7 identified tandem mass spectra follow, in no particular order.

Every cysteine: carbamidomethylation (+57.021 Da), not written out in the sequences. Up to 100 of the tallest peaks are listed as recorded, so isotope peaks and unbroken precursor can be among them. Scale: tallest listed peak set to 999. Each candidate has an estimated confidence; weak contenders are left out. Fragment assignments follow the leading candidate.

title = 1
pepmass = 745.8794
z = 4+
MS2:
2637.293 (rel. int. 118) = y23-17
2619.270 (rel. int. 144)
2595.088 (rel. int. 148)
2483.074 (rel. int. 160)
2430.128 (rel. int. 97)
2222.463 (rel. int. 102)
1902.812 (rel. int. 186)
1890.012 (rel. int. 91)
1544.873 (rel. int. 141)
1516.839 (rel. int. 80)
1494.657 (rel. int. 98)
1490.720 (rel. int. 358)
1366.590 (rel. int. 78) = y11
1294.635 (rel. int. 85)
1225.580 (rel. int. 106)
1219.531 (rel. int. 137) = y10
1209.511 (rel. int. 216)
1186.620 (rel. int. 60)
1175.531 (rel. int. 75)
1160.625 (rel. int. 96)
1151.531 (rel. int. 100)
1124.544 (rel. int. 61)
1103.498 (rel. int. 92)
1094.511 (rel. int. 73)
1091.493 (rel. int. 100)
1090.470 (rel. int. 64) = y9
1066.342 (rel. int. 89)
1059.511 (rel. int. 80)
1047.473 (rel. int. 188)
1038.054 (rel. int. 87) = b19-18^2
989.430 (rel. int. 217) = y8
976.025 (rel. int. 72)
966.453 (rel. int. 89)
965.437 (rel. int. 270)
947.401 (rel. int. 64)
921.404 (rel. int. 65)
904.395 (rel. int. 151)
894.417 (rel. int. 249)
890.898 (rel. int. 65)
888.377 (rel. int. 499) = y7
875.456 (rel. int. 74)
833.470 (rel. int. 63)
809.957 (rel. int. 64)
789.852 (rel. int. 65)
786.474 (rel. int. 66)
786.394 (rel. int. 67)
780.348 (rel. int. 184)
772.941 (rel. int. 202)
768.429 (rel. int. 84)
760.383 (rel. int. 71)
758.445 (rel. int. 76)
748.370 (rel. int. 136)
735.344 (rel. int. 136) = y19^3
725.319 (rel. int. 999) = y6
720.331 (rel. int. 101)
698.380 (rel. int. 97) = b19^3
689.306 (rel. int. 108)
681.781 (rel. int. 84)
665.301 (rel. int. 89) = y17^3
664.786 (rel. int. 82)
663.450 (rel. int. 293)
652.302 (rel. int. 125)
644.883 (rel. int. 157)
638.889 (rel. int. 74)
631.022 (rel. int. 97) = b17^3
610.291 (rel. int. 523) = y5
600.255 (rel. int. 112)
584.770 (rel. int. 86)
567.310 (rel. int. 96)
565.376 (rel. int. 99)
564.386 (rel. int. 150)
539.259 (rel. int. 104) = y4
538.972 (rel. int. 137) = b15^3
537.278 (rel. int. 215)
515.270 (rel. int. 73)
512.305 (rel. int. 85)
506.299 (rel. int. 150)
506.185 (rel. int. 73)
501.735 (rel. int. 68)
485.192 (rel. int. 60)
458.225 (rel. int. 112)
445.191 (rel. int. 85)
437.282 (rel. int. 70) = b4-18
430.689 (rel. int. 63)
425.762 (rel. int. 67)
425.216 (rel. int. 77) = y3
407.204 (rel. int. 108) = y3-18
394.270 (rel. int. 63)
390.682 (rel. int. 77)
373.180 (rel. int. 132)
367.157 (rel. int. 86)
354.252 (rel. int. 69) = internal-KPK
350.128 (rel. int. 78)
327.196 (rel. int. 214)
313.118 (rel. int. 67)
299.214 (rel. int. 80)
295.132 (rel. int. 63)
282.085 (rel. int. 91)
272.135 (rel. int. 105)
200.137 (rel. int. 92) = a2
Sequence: NIVKPKPLPSQFGHAFETTYDANYSR [0.90]

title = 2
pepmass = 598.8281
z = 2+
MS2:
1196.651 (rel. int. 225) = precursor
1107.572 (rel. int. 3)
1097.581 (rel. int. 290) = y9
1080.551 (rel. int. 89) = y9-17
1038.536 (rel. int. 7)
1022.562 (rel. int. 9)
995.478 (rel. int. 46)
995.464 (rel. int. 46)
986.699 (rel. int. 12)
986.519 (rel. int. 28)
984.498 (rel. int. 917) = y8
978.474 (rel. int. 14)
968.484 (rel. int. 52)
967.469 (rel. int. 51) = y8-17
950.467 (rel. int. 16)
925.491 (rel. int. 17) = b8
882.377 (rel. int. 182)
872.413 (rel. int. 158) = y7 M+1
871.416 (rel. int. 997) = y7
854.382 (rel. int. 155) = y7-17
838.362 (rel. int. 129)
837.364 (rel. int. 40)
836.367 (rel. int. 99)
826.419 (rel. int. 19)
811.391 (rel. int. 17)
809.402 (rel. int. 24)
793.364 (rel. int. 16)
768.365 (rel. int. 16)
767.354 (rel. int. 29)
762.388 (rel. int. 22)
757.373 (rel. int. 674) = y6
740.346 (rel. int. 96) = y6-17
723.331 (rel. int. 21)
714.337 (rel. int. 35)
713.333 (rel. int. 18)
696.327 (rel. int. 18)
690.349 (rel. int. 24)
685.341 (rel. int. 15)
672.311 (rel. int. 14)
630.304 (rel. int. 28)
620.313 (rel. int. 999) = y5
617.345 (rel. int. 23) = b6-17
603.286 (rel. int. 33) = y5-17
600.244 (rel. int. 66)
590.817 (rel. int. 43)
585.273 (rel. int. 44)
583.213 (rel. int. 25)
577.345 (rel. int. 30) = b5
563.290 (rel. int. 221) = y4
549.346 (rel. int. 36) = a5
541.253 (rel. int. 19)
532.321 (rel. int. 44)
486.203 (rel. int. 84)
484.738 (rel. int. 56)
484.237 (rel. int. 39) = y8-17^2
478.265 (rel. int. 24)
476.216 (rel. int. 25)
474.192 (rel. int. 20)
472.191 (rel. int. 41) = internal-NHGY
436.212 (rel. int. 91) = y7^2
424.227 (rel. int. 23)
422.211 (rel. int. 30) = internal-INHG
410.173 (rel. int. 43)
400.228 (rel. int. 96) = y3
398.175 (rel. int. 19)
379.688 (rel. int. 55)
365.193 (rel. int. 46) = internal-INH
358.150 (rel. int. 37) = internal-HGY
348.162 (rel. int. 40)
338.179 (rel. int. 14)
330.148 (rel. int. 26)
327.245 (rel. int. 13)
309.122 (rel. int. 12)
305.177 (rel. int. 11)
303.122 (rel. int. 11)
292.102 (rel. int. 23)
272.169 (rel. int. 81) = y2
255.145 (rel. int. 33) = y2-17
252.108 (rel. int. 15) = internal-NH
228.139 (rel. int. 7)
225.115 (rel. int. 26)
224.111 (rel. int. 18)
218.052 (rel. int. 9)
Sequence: VIINHGYQPR [0.99]

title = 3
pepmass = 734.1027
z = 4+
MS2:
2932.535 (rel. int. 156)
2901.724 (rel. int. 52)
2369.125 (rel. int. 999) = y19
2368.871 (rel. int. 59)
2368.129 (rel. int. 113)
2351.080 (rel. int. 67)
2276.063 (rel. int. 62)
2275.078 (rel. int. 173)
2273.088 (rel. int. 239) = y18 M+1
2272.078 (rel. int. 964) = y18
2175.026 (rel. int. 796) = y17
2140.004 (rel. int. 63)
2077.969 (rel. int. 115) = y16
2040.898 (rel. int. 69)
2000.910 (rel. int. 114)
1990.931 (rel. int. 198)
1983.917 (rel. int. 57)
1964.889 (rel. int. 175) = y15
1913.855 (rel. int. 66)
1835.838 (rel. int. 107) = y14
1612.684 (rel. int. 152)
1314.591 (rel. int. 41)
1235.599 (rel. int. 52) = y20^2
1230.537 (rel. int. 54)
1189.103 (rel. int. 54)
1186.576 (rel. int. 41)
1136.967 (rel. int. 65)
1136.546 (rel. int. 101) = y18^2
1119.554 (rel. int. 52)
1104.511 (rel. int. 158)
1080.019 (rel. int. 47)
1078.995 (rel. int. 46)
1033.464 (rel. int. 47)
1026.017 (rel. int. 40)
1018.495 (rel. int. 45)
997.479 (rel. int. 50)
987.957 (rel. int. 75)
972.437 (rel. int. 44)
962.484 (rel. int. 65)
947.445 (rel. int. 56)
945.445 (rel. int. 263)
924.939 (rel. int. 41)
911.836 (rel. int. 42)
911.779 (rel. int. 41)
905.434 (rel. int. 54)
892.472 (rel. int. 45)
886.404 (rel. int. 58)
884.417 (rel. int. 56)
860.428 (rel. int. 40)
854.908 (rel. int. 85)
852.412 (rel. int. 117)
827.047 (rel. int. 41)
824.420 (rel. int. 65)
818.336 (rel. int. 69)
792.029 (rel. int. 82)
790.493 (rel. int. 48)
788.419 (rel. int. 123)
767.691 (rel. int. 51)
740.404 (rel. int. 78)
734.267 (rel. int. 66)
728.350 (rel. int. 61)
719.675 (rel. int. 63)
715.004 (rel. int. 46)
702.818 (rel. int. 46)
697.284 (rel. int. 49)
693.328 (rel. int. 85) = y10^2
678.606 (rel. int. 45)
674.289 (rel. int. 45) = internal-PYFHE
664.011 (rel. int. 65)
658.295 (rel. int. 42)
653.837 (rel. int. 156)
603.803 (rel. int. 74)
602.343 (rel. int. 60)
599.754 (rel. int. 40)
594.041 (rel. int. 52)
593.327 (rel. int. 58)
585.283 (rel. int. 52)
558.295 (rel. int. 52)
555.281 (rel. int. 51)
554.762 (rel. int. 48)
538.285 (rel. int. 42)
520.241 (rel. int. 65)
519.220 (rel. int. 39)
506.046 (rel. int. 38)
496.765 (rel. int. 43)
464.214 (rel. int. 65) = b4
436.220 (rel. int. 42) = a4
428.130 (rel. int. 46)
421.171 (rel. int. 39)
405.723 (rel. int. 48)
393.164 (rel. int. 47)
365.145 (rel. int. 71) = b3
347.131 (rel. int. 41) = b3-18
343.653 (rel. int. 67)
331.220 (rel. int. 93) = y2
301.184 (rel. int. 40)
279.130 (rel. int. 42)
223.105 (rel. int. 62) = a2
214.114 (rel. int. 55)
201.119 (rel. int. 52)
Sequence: SYNVTPPPIEESHPYFHEIYSDRR [0.90]

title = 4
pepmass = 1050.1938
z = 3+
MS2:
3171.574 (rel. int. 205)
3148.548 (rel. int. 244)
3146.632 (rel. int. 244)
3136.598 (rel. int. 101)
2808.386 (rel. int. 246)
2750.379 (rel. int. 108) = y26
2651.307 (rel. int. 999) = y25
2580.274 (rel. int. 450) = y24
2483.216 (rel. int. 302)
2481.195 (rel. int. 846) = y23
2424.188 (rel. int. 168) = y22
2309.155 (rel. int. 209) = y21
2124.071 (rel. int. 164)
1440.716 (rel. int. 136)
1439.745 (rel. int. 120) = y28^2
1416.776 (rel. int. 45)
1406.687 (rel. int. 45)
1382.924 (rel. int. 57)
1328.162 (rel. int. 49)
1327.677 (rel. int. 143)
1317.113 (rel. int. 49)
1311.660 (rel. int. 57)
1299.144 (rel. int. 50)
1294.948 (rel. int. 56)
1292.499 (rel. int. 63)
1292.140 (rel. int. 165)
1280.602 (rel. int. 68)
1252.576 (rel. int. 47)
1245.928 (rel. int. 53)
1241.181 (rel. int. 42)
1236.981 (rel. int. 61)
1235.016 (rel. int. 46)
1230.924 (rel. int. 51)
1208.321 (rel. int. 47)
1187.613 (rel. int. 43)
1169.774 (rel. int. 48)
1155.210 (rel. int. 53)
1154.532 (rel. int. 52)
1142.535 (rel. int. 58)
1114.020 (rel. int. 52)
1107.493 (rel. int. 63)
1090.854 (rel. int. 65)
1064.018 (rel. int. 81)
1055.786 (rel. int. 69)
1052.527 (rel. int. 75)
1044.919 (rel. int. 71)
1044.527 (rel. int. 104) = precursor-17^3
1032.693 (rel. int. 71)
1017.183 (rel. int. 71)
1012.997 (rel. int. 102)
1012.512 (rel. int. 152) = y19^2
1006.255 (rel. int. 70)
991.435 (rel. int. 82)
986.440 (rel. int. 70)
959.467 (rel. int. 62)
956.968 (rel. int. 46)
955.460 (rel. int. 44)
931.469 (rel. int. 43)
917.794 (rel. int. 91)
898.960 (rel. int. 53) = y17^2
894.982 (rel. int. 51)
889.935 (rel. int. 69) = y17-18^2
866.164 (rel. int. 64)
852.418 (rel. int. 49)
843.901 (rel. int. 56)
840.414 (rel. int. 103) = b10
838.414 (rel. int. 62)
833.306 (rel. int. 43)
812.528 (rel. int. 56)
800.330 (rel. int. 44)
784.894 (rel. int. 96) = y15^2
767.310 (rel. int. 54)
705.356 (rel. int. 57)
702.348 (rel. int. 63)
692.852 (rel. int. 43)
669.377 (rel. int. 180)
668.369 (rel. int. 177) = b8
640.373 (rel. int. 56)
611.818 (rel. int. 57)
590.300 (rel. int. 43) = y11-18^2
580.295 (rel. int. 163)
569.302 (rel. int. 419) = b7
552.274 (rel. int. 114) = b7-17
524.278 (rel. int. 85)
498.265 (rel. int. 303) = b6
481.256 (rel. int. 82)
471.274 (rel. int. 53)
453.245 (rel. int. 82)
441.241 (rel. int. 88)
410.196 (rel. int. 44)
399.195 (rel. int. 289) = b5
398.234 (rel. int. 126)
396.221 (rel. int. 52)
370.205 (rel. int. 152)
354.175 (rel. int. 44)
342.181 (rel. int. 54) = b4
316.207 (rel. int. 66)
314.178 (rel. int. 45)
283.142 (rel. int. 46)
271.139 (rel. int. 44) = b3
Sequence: AAQAGVAVGDWVLNIDGENAGSLTHIEAQNK [0.90]

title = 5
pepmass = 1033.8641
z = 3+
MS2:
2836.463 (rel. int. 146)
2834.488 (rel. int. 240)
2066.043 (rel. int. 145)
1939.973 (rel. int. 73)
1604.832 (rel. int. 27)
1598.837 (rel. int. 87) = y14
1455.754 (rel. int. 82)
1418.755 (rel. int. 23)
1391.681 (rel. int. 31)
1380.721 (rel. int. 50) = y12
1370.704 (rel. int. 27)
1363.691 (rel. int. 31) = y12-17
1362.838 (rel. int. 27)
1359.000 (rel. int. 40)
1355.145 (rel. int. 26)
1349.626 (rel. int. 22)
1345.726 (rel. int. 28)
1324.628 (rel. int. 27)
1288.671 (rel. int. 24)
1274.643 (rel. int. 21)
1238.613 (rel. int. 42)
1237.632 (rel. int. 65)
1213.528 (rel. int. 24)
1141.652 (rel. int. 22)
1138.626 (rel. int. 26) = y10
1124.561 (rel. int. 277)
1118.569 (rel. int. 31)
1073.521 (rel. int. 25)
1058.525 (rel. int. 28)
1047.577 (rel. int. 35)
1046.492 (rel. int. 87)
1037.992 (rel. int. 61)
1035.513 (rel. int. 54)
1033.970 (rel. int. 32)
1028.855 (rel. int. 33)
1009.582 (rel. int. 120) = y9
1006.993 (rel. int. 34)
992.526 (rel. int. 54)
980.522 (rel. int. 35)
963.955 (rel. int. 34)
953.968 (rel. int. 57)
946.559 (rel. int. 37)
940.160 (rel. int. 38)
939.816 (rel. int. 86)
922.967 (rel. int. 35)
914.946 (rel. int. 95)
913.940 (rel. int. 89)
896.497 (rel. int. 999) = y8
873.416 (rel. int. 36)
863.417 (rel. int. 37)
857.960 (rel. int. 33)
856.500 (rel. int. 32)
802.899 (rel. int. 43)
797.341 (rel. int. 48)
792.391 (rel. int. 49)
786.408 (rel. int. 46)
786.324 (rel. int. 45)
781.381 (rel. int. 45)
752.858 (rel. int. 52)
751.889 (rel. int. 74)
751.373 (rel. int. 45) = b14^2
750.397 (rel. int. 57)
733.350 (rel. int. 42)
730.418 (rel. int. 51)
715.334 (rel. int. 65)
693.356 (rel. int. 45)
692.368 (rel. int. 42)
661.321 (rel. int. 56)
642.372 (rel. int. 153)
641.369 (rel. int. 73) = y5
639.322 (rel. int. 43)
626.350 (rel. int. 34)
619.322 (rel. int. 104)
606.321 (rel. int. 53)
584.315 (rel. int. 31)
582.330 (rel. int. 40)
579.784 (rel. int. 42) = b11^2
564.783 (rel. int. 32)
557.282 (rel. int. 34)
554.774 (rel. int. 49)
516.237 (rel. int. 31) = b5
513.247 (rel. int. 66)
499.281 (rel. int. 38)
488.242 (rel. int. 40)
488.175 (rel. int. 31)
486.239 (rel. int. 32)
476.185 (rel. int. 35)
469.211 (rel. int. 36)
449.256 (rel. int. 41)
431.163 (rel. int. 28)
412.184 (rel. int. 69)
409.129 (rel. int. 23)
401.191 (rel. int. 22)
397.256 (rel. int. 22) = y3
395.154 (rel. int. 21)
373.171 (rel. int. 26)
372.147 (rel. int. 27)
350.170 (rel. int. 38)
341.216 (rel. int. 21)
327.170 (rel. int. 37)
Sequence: YTPPGAGHYTIMVLFANQEIPASPFHIK [0.90]

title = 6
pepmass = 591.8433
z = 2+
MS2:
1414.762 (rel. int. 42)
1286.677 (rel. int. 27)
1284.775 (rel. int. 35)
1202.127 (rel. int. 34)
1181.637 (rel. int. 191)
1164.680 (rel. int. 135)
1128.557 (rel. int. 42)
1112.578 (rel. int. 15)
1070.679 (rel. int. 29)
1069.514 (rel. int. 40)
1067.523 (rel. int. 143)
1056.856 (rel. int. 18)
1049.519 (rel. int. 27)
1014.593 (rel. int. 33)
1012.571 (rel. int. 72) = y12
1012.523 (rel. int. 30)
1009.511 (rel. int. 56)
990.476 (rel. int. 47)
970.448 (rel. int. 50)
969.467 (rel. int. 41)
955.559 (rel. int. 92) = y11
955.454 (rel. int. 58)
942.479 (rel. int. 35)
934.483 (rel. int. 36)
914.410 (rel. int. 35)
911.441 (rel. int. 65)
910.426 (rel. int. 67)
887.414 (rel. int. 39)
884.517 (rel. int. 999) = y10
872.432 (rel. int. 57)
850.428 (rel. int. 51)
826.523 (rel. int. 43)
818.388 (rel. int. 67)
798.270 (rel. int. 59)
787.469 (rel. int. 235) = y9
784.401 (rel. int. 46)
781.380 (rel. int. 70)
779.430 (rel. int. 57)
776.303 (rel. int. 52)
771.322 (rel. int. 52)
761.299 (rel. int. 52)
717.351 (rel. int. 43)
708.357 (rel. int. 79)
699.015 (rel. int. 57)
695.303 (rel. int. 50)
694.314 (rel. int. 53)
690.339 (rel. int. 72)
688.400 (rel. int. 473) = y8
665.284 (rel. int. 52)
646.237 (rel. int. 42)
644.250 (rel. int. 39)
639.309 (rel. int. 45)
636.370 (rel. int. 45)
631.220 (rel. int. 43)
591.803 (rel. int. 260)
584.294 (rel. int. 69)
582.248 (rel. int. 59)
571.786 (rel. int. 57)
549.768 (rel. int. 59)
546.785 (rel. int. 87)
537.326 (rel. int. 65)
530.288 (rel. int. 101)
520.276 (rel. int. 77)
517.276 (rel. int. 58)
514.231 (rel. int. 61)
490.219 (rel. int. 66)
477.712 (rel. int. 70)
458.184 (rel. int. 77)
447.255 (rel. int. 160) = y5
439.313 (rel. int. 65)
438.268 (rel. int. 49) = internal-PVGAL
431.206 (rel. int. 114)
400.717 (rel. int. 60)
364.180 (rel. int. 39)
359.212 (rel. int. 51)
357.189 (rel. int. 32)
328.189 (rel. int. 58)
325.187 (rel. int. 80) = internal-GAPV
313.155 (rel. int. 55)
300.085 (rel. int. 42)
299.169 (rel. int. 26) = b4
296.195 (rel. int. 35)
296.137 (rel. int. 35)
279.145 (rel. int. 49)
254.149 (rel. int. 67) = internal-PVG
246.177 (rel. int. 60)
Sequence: GLGAPVGALVGGSK [0.90]

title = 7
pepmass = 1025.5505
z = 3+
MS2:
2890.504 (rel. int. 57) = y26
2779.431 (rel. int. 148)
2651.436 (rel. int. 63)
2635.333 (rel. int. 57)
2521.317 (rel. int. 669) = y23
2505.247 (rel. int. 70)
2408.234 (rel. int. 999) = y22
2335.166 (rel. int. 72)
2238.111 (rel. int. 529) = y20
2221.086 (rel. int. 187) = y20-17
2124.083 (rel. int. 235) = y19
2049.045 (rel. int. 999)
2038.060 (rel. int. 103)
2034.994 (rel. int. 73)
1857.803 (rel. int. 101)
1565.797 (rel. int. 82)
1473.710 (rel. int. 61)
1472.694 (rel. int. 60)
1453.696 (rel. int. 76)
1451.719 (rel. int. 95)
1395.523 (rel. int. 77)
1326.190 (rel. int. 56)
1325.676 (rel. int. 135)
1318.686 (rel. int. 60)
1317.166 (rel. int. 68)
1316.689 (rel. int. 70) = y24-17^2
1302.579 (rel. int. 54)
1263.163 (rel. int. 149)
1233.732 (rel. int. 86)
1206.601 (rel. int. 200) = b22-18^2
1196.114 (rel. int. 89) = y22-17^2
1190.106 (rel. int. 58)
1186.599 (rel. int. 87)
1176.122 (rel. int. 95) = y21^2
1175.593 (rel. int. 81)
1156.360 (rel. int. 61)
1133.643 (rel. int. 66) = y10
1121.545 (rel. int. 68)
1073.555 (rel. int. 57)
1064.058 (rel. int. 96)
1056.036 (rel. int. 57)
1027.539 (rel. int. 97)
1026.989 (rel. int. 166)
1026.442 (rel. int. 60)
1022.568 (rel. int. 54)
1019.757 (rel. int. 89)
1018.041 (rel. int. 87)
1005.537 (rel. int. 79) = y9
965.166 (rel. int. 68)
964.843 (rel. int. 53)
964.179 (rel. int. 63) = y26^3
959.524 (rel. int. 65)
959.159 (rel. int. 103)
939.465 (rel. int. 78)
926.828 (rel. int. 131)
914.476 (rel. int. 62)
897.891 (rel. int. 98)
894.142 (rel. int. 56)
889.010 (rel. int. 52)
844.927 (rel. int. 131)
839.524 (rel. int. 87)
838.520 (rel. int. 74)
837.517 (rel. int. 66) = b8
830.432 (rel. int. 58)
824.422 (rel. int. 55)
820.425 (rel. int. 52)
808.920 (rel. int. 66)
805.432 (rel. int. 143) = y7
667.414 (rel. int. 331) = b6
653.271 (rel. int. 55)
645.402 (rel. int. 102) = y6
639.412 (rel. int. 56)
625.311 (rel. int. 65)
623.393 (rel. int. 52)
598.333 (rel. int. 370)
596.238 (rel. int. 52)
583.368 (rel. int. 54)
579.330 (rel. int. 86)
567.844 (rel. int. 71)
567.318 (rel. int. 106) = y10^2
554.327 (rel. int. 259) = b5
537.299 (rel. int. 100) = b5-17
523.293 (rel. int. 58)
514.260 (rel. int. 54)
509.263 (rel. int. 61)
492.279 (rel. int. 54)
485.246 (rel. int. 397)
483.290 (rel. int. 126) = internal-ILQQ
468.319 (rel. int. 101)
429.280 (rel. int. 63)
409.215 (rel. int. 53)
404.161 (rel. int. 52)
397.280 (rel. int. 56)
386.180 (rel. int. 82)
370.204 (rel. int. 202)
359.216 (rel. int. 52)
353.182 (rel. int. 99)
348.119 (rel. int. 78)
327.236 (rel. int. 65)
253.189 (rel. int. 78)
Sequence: AILQQLGLNSTCDDSILVKTVCGVVSKR [0.90]

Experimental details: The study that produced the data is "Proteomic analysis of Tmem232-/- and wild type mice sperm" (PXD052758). organism=Mus musculus. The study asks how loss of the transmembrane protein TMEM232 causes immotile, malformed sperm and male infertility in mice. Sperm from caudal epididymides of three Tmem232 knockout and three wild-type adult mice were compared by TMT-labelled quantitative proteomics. The protease used was trypsin. MS/MS acquired on timsTOF Pro. Peaks come from MaxQuant's processed lists, in which most multiply charged fragments are given as 1+.